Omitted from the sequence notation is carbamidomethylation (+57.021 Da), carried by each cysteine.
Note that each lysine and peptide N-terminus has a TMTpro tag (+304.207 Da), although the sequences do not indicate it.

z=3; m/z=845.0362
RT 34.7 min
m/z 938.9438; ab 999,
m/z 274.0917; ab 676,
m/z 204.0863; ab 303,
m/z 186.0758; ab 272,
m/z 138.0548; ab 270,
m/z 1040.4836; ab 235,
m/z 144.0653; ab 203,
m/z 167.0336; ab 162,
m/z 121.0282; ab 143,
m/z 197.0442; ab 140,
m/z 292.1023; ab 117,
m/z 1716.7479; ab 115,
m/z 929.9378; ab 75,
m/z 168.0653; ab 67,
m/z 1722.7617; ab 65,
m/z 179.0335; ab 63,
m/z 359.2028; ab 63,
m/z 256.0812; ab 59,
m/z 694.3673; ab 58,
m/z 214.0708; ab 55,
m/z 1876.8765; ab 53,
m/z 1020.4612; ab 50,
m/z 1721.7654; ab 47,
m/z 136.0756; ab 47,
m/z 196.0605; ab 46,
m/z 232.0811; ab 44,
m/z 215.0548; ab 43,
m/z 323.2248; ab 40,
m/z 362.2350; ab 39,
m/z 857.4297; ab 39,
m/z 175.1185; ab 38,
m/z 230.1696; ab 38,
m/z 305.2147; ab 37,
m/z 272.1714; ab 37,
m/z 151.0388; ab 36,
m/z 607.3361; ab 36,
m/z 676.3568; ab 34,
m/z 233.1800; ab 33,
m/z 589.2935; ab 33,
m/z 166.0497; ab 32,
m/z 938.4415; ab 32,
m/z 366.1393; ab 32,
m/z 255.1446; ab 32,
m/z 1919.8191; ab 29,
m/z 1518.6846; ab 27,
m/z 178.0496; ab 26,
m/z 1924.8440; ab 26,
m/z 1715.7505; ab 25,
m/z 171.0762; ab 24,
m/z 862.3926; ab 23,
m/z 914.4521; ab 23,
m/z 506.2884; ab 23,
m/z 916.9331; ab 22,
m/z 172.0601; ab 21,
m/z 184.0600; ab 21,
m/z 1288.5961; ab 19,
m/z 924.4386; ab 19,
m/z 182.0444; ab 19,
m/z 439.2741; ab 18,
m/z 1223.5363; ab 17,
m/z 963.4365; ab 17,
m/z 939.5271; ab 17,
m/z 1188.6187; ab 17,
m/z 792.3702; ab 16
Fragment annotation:
| m/z | ion |
|---|---|
| 175.1185 | y1 |
| 272.1714 | y2 |
| 359.2028 | y3 |
| 589.2935 | y5 |
| 862.3926 | y8 |
| 963.4365 | y9 |
| 1020.4612 | y10 |
| 362.2350 | b1 |
| 506.2884 | b3 |
| 607.3361 | b4 |
| 694.3673 | b5 |
| 857.4297 | b6 |
| 914.4521 | b7 |
| 1288.5961 | b11 |
| 1518.6846 | b13 |
| 255.1446 | y2-NH3 |
| 676.3568 | b5-H2O |
| 138.0548 | ox HexNAc fragment |
| 144.0653 | ox HexNAc fragment |
| 168.0653 | ox HexNAc-2H2O |
| 186.0758 | ox HexNAc-H2O |
| 204.0863 | ox HexNAc |
| 274.0917 | ox NeuAc-H2O |
| 292.1023 | ox NeuAc |
| 366.1393 | ox HexHexNAc |
| 938.9438 | Y0 2+ |
| 1040.4836 | Y1 2+ |
| 1876.8765 | Y0 |
| 136.0756 | immonium Y |
| 305.2147 | cleaved tag |
Sequence: GGSTSYGTGSETESPR + O-linked sugar of composition HexNAc1Hex1NeuAc1 (+656.228 Da) (site open) - 90%

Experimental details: Sample organism: Homo sapiens. Digest: trypsin. Spectra from Orbitrap Exploris 480, fragmentation method HCD.